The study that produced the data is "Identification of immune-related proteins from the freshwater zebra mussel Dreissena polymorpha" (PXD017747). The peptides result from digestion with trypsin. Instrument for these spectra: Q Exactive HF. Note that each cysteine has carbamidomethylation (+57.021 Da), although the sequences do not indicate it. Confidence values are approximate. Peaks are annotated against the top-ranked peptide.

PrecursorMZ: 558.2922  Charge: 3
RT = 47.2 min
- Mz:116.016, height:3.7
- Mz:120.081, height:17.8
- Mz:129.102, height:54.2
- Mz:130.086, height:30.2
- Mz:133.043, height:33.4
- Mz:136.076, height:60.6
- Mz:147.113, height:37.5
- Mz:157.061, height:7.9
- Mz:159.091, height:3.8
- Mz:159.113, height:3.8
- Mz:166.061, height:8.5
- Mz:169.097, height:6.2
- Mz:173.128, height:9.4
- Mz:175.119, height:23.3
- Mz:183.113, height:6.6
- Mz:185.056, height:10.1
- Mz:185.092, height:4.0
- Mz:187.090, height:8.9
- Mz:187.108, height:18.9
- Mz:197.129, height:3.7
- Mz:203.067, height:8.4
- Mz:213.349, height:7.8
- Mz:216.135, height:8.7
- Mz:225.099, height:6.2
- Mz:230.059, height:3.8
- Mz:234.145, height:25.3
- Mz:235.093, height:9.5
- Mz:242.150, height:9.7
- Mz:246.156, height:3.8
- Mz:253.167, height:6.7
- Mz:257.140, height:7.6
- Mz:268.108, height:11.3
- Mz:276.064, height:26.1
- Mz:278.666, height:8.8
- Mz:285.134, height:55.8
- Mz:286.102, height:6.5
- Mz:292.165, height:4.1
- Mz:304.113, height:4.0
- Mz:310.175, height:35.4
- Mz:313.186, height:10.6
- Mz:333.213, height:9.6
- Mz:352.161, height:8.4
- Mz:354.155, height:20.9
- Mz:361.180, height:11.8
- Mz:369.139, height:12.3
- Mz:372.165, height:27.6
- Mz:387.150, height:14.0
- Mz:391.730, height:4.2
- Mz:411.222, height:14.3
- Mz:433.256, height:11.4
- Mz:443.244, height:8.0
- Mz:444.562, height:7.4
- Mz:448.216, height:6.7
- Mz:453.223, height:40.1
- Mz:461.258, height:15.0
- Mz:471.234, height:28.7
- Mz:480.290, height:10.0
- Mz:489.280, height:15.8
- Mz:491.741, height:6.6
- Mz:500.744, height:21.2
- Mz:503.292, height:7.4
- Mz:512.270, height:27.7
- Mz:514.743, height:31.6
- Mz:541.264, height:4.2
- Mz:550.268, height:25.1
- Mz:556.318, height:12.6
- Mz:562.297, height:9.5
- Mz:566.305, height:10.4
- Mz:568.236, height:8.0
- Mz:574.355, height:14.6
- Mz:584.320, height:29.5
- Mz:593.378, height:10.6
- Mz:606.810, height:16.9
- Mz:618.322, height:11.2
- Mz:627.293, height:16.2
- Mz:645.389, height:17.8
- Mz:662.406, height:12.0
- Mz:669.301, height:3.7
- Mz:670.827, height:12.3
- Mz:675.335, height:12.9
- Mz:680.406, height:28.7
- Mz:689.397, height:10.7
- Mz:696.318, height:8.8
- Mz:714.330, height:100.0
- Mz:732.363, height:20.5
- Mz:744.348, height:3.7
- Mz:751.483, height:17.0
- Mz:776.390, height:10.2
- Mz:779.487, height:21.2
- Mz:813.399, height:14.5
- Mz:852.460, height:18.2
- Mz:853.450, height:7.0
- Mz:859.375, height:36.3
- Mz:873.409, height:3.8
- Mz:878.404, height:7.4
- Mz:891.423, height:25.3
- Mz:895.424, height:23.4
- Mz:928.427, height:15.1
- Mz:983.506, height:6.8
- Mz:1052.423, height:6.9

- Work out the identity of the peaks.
  * 147.113 = y(1)
* 234.145 = y(2)
* 333.213 = y(3)
* 574.355 = y(5)
* 645.389 = y(6)
* 391.730 = y(7)++
* 675.335 = y(12)++
* 461.258 = b(4)
* 562.297 = b(5)
* 776.390 = b(7)
* 891.423 = b(8)
* 514.743 = b(9)++
* 550.268 = b(10)++
* 606.810 = b(11)++
* 670.827 = b(12)++
* 129.102 = y(1)-H2O
* 130.086 = y(1)-NH3
* 216.135 = y(2)-H2O
* 443.244 = b(4)-H2O
* 873.409 = b(8)-H2O
* 541.264 = b(10)-H2O++
* 183.113 = a(2)
* 433.256 = a(4)
* 313.186 = AIQ internal

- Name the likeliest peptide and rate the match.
  [Gln->pyro-Glu]-QVLHTVDDHAIQVSK 0.99
Likely co-fragmented peptide: FHSVICDVSDTTYK (3+, m/z 557.93): b(2) 285.134, y(2) 310.175, b(3) 372.165, y(3) 411.222, b(4) 471.234, y(4) 512.270, b(5) 584.320, y(6) 714.330, b(6) 744.348, y(7) 813.399, b(7) 859.375, y(8) 928.427